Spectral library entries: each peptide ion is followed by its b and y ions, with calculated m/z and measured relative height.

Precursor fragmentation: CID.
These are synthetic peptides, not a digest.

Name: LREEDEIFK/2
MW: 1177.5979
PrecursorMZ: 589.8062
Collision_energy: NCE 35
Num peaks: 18
270.192 27 b2+
294.181 359 y2+
322.156 2 b5++
386.677 10 b6++
399.235 22 b3+
407.265 164 y3+
443.219 16 b7++
516.753 5 b8++
528.278 99 b4+
533.264 12 y8++
536.308 699 y4+
643.305 999 b5+
651.335 74 y5+
772.347 598 b6+
780.377 27 y6+
885.431 959 b7+
909.420 107 y7+
1032.500 640 b8+

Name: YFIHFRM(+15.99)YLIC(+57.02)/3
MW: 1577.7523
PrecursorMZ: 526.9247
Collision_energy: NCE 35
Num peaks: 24
179.048 115 y1+
281.145 1 b4++
292.133 36 y2+
311.139 9 b2+
405.217 6 y3+
424.223 3 b3+
432.729 1 b6++
436.212 3 y6++
506.247 11 b7++
509.746 17 y7++
561.282 4 b4+
568.280 1 y4+
578.276 2 y8++
587.779 20 b8++
634.818 41 y9++
644.321 253 b9++
700.863 999 b10++
708.350 13 b5+
708.352 13 y10++
715.315 2 y5+
864.452 1 b6+
871.416 1 y6+
1011.487 1 b7+
1018.485 1 y7+

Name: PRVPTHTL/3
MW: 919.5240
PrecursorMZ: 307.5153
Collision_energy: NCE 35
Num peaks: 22
127.584 23 b2++
132.102 150 y1+
177.118 105 b3++
185.608 1 y3++
225.645 24 b4++
233.150 336 y2+
236.132 7 y4++
254.161 334 b2+
276.169 61 b5++
284.658 333 y5++
334.192 54 y6++
344.698 679 b6++
353.230 315 b3+
370.208 23 y3+
395.222 999 b7++
412.243 129 y7++
450.282 1 b4+
471.256 85 y4+
551.330 87 b5+
568.309 92 y5+
667.377 1 y6+
688.389 2 b6+

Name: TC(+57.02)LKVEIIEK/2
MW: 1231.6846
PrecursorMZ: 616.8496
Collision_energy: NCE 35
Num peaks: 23
262.086 441 b2+
276.155 361 y2+
316.187 82 y5++
366.191 30 b6++
375.170 316 b3+
389.239 504 y3+
422.733 70 b7++
429.768 39 y7++
479.276 157 b8++
486.310 369 y8++
502.324 585 y4+
503.265 599 b4+
566.326 638 y9++
602.333 660 b5+
631.366 354 y5+
730.435 870 y6+
731.376 861 b6+
844.460 406 b7+
858.529 999 y7+
957.544 723 b8+
971.614 879 y8+
1086.586 456 b9+
1131.644 9 y9+

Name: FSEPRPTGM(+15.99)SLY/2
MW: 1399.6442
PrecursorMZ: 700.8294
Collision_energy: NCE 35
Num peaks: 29
235.108 11 b2+
295.165 15 y2+
364.150 21 b3+
382.197 13 y3+
408.206 1 b7++
436.717 2 b8++
461.203 2 b4+
470.731 7 y8++
510.234 19 b9++
519.258 114 y9++
529.233 6 y4+
553.750 88 b10++
583.779 56 y10++
586.254 22 y5+
610.292 999 b11++
617.304 84 b5+
627.295 18 y11++
687.302 5 y6+
714.357 5 b6+
784.355 64 y7+
815.405 45 b7+
872.426 25 b8+
940.456 12 y8+
1019.461 73 b9+
1037.508 174 y9+
1106.494 67 b10+
1166.551 24 y10+
1219.578 33 b11+
1253.583 1 y11+

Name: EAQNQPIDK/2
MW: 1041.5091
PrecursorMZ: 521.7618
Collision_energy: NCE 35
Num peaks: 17
147.113 10 y1+
201.087 72 b2+
262.140 193 y2+
329.146 69 b3+
375.224 61 y3+
421.722 133 y7++
443.188 107 b4+
457.241 175 y8++
472.277 999 y4+
571.247 130 b5+
600.335 174 y5+
668.300 28 b6+
714.378 264 y6+
781.384 55 b7+
842.437 52 y7+
896.411 98 b8+
913.474 18 y8+

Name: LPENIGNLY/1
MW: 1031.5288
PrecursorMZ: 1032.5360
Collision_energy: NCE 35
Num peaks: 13
295.165 9 y2+
340.187 23 b3+
409.208 35 y3+
454.230 283 b4+
466.230 36 y4+
567.314 298 b5+
579.314 74 y5+
624.335 183 b6+
693.357 200 y6+
738.378 464 b7+
822.399 253 y7+
851.462 999 b8+
919.452 312 y8+

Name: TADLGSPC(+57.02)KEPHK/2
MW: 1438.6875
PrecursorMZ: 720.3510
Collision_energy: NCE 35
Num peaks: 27
284.172 95 y2+
288.119 387 b3+
381.224 586 y3+
401.203 27 b4+
448.226 41 y7++
458.225 62 b5+
491.742 62 y8++
510.267 215 y4+
520.253 106 y9++
530.242 227 b10++
545.257 215 b6+
576.795 828 y10++
578.769 141 b11++
638.362 464 y5+
647.298 805 b12++
669.827 298 y12++
798.393 156 y6+
802.340 70 b8+
895.445 927 y7+
930.435 120 b9+
982.477 316 y8+
1039.499 511 y9+
1059.478 999 b10+
1152.583 81 y10+
1156.530 53 b11+
1267.610 24 y11+
1293.589 205 b12+

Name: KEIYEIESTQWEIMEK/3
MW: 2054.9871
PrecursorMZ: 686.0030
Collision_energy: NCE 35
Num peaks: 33
204.102 19 y3++
258.145 105 b2+
260.644 122 y4++
276.155 132 y2+
325.165 42 y5++
332.171 19 b5++
371.229 175 b3+
407.196 459 y3+
418.205 184 y6++
453.234 88 b7++
482.234 85 y7++
520.280 410 y4+
547.274 328 b9++
576.274 128 y9++
611.304 999 b10++
649.323 840 y5+
663.335 708 b5+
697.337 115 y11++
704.343 373 b11++
776.419 304 b6+
825.406 288 b13++
835.402 697 y6+
843.390 136 y13++
905.461 330 b7+
955.448 833 b15++
963.460 286 y7+
964.453 166 y15++
992.494 145 b8+
1064.508 150 y8+
1093.541 78 b9+
1151.540 64 y9+
1221.600 87 b10+
1407.679 17 b11+

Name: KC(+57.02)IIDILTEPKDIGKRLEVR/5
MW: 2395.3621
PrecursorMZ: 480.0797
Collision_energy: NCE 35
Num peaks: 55
137.597 1 y2++
175.119 7 y1+
202.119 2 y3++
224.810 1 y5+++
258.154 8 b4++
274.187 42 y2+
289.133 6 b2+
315.668 25 b5++
324.210 266 y8+++
336.711 4 y5++
362.552 2 y9+++
372.210 8 b6++
400.759 7 y6++
402.217 66 b3+
403.230 24 y3+
405.251 4 y10+++
428.752 11 b7++
429.269 57 y7++
437.602 134 y11+++
437.916 134 b11+++
476.259 1 b12+++
485.811 125 y8++
514.298 740 y13+++
515.301 151 b4+
516.314 20 y4+
543.325 12 y9++
543.797 12 b9++
551.993 999 y14+++
575.659 8 b15+++
589.688 211 y15+++
592.323 6 b10++
607.372 5 y10++
630.328 206 b5+
655.899 86 y11++
665.387 19 b17+++
665.725 19 y17+++
672.415 4 y5+
708.401 1 b18+++
713.884 131 b12++
720.420 6 y12++
741.424 1 b19+++
743.412 120 b6+
756.763 1 y19+++
770.426 7 b13++
770.944 7 y13++
800.510 1 y6+
827.486 2 y14++
856.496 5 b7+
857.532 4 y7+
941.541 1 y16++
957.544 1 b8+
970.616 1 y8+
1085.643 1 y9+
1086.586 1 b9+
1111.632 1 b19++

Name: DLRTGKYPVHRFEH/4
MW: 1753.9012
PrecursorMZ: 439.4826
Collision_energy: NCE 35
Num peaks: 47
143.063 5 y2++
156.077 277 y1+
193.113 2 b3++
224.466 5 b6+++
229.118 30 b2+
242.454 11 y5+++
272.148 12 b5++
275.477 8 y6+++
278.820 27 b7+++
285.119 21 y2+
294.648 24 y4++
307.828 203 y7+++
311.171 16 b8+++
336.195 21 b6++
344.194 11 b9+++
362.182 219 y8+++
363.178 141 y5++
385.219 71 b3+
404.881 145 y9+++
412.712 172 y6++
417.727 574 b7++
423.888 309 y10+++
432.188 48 y3+
457.570 34 y11+++
461.238 999 y7++
466.253 46 b8++
486.267 40 b4+
490.937 47 b12+++
509.604 188 y12+++
515.788 48 b9++
533.951 255 b13+++
542.770 270 y8++
543.289 254 b5+
547.299 46 y13+++
584.317 28 b10++
588.289 71 y4+
606.817 29 y9++
635.328 15 y10++
662.368 8 b11++
671.383 195 b6+
725.348 89 y5+
735.902 9 b12++
800.423 5 b13++
820.444 2 y13++
824.416 20 y6+
834.447 36 b7+
931.500 2 b8+

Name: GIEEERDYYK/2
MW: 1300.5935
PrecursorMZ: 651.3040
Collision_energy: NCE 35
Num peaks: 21
300.155 29 b3+
310.176 149 y2+
415.188 2 b7++
429.198 19 b4+
437.209 31 y6++
473.239 629 y3+
496.720 15 b8++
501.730 158 y7++
558.241 39 b5+
566.251 310 y8++
578.251 7 b9++
588.266 86 y4+
622.793 26 y9++
714.342 72 b6+
744.367 220 y5+
829.369 999 b7+
873.410 153 y6+
992.432 472 b8+
1002.453 123 y7+
1131.495 147 y8+
1155.495 745 b9+